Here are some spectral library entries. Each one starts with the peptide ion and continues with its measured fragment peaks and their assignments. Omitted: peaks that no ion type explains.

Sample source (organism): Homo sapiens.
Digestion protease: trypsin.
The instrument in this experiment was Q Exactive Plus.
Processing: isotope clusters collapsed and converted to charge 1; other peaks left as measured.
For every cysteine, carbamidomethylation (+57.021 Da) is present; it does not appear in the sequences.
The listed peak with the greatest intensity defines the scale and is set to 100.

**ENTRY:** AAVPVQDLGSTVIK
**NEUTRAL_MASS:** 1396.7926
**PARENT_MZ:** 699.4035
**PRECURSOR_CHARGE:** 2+
101.071[9%] "immonium Q"|115.087[15%] "a2"
129.102[15%] "y1-H2O"|130.086[11%] "y1-NH3"
143.081[33%] "b2"|147.112[22%] "y1"
169.133[81%] "internal VP-CO"|197.128[52%] "internal VP"
201.123[7%] "internal TV"|242.149[11%] "b3"
244.092[5%] "internal QD"|260.196[18%] "y2"
325.187[19%] "internal PVQ"|339.202[6%] "b4"
343.162[6%] "internal VQD"|357.174[4%] "internal QDL"
359.263[3%] "y3"|440.212[25%] "internal PVQD"
460.312[6%] "y4"|471.765[7%] "y9-H2O++"
604.367[29%] "y6"|717.447[25%] "y7"
832.477[38%] "y8"|943.508[27%] "y9-NH3"
960.532[57%] "y9"|1059.604[18%] "y10"
1139.632[3%] "y11-NH3"|1156.654[100%] "y11"
Estimated confidence: confident